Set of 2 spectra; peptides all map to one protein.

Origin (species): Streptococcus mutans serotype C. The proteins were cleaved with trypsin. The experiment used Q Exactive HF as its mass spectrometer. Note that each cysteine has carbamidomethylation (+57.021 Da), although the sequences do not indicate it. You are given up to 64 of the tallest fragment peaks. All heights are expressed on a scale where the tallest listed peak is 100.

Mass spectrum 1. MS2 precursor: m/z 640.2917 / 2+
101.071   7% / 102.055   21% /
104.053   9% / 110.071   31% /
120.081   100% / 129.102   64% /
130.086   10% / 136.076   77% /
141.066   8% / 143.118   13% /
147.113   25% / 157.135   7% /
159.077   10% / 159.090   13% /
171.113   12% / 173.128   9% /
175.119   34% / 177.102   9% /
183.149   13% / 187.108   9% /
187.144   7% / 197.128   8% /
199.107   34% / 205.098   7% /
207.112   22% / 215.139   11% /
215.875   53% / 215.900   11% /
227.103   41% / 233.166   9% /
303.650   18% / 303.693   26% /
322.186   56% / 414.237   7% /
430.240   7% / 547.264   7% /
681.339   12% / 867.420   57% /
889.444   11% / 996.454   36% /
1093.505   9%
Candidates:
- GEPEWMLDFR | 99%
Peak identities: 102.055 is imm. E, 104.053 is imm. M, 120.081 is imm. F, 159.077 is a2, 159.090 is imm. W, 175.119 is y1, 322.186 is y2, 547.264 is y8^2, 681.339 is y5, 867.420 is y6, 996.454 is y7, 1093.505 is y8

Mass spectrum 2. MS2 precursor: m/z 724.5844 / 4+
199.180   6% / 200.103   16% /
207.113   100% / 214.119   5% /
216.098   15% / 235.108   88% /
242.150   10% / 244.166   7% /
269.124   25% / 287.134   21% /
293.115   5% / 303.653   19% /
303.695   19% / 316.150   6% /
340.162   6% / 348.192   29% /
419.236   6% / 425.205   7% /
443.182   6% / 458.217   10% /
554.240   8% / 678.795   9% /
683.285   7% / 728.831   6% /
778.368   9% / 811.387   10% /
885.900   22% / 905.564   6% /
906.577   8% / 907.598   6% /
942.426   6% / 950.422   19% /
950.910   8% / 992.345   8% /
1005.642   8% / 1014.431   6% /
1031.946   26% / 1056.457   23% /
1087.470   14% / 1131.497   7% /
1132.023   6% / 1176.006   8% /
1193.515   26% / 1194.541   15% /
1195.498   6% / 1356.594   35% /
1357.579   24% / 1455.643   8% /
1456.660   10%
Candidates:
- AYLAGASAQYESEVVYHNMKEEYDK | 99%
Peak identities: 200.103 is int(AQ), 207.113 is a2, 216.098 is int(GAS), 235.108 is b2, 242.150 is int(LAG), 269.124 is int(SAQ-H2O), 287.134 is int(SAQ), 316.150 is int(SEV), 348.192 is b3, 419.236 is b4, 425.205 is y3, 554.240 is y4, 678.795 is y10^2, 683.285 is y5, 811.387 is y6, 885.900 is y14^2, 942.426 is y7, 950.422 is y15^2, 1031.946 is y16^2, 1056.457 is y8, 1087.470 is y17-NH3^2, 1131.497 is y18^2, 1193.515 is y9, 1194.541 is b12-H2O, 1356.594 is y10, 1455.643 is y11

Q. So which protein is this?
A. Fe-S cluster assembly protein SufB (sufB, A0AAX1K1K6).

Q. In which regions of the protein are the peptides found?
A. GEPEWMLDFR (48-57), AYLAGASAQYESEVVYHNMKEEYDK (120-144).

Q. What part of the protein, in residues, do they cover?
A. 35 of its 471 residues (7%).